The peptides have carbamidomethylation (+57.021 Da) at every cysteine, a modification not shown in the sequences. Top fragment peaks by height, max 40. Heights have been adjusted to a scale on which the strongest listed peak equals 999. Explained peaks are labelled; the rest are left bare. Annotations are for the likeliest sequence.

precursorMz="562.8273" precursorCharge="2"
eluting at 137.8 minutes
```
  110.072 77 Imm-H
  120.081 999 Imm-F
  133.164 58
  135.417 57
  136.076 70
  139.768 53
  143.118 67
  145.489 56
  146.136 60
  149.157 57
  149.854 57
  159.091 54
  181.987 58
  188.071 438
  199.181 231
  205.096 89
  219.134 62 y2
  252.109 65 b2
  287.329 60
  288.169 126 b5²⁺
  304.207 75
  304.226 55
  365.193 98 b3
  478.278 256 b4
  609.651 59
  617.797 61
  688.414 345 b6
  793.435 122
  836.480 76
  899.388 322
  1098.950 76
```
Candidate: HNIIPIFAVT
ID confidence: 0.99
Modified residues: none
Molecular formula: C54H85N13O13
Precursor error: +0.9 ppm
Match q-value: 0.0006
Protein match: Integrin beta-4 (ITGB4, P16144)
Position in protein: 317-326
Species: Homo sapiens
Neutral mass: 1123.640 Da
Termini: one end was not made by the enzyme

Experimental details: Organism: Homo sapiens. Conditions of this sample: material: brain microvessels; extract: tryptic peptides (FASP). Digestion: trypsin. Precursors were fragmented using HCD; instrument: Q Exactive HF.